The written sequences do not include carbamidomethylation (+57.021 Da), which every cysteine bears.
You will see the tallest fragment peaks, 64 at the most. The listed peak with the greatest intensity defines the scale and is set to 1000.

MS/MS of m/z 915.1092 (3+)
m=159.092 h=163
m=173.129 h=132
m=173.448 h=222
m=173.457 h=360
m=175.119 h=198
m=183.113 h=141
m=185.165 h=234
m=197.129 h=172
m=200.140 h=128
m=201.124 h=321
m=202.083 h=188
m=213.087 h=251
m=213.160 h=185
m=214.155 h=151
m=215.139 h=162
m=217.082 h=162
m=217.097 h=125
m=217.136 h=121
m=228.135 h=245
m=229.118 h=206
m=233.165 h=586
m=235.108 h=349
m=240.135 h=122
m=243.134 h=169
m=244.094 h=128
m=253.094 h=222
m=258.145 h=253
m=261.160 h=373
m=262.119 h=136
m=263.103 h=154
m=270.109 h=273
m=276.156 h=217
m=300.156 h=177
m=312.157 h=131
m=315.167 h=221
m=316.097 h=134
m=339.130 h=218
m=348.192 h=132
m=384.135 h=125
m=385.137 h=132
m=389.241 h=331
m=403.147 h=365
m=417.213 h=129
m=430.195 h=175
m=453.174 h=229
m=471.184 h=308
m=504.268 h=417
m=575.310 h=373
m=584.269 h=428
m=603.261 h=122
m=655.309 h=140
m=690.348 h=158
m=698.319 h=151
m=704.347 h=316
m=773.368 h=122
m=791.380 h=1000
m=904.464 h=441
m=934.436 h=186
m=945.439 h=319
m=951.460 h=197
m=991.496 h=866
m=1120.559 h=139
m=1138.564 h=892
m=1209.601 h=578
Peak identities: y(7) 791.380 | y(10) 1138.564 | y(9) 991.496 | a(2) 233.165 | y(11) 1209.601 | y(8) 904.464 | internal PDGSNL 584.269 | y(4) 504.268 | b(2) 261.160 | internal SEAD 403.147 | internal FS 235.108 | y(3) 389.241 | internal LS 201.124 | y(18)-NH3++ 945.439 | y(6) 704.347 | internal PDGSN 471.184 | internal PDG 270.109 | y(2)-H2O 258.145 | internal PD 213.087 | internal NL 228.135 | internal LSN 315.167 | y(2) 276.156 | internal LD 229.118 | b(8) 951.460 | internal SN 202.083 | b(8)-NH3 934.436 | internal ADL 300.156 | internal SNLD 430.195 | internal LE 243.134 | internal LE-CO 215.139 | internal SE 217.082 | b(6) 690.348 | internal DF 263.103 | internal LS-H2O 183.113 | y(10)-H2O 1120.559 | internal FN 262.119 | internal LS-CO 173.129 | b(3) 348.192 | internal NL-CO 200.140 | internal FS-H2O 217.097 | y(7)-H2O 773.368
Match: FLSNLDFNPDGSNLAFSISEADLEK (confidence 99%)
Elemental formula: C122H183N29O43; Error: +1.2 ppm; Bond coverage: 13 of 24; Observed mass: 2742.306 Da; Residues the ladder does not order: F1-L2, N4-D6, F7-N8, P9-L14, E20-A21, E24-K25

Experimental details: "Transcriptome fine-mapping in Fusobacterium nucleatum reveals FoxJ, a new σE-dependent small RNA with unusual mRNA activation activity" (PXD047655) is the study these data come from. Material from Fusobacterium nucleatum subsp. nucleatum ATCC 23726 was analysed. Gel band excision with in-gel trypsin digestion, or reduction/alkylation, acetone precipitation, Lys-C/trypsin digestion of total protein; nanoLC-MS/MS on Orbitrap Fusion ETD with EASY-nLC 1000; MaxQuant label-free quantification. Sample conditions: strain: ATCC 23726; material: cells; genome: NZ_CP028109.1. Digestion: trypsin. The mass spectrometer used was Orbitrap Fusion, with HCD as the fragmentation method.